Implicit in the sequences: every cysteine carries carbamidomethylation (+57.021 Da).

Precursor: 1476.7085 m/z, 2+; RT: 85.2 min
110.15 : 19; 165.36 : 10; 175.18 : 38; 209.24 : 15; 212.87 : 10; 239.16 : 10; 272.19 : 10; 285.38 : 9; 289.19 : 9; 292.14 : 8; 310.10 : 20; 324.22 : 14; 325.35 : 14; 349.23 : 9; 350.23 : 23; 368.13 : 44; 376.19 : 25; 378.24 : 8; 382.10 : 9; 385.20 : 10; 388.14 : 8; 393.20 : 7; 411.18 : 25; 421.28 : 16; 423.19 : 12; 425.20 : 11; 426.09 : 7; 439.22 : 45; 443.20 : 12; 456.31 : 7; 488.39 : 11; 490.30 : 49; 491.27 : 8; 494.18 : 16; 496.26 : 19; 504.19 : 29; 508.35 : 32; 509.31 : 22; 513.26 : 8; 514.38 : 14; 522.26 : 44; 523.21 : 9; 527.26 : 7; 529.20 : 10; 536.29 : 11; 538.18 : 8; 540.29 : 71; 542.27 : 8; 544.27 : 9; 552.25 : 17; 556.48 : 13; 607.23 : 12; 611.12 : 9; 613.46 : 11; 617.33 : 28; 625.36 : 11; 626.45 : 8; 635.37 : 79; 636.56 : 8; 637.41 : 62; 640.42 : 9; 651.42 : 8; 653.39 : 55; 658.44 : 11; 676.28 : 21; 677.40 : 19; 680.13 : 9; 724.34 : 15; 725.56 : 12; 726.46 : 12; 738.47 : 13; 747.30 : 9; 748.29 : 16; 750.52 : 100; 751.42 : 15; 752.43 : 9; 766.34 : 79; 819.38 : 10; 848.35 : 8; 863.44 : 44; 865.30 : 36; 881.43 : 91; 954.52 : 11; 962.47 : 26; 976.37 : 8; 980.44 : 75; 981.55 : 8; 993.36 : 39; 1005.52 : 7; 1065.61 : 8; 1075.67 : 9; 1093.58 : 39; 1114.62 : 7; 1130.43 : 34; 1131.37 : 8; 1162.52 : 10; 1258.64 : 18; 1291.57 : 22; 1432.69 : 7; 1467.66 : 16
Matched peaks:
175.18 → y1
289.19 → y2
376.19 → y3
490.30 → y4
637.41 → y5
750.52 → y6
865.30 → y7
993.36 → y8
1130.43 → y9
1258.64 → y10
368.13 → b3
439.22 → b4
540.29 → b5
653.39 → b6
766.34 → b7
881.43 → b8
980.44 → b9
1093.58 → b10
272.19 → y2-NH3
848.35 → y7-NH3
976.37 → y8-NH3
350.23 → b3-H2O
421.28 → b4-H2O
522.26 → b5-H2O
635.37 → b6-H2O
748.29 → b7-H2O
863.44 → b8-H2O
962.47 → b9-H2O
1075.67 → b10-H2O
1162.52 → b11-H2O
1291.57 → b12-H2O
411.18 → a4
625.36 → a6
738.47 → a7
1065.61 → a10
1467.66 → parent-H2O^2+
110.15 → immonium H
491.27 → y4 isotope
523.21 → b5-H2O isotope
636.56 → b6-H2O isotope
751.42 → y6 isotope
981.55 → b9 isotope
1131.37 → y9 isotope
Peptide call: ETHATLLDVLSEQQEQHQDLFNSNR [99%]
PTMs: none | Molecular formula: C124H194N38O46 | Matched intensity: 67% | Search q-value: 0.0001 | Measured neutral mass: 2951.402 Da

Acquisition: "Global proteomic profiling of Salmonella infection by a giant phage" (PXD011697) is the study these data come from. The biological material was derived from Salmonella phage SPN3US. Recorded for this sample: material: cells; medium: M9CA medium with glucose. Digestion enzyme: trypsin. Run on Orbitrap Fusion Lumos. Expect fragment mass errors of up to 0.5 m/z.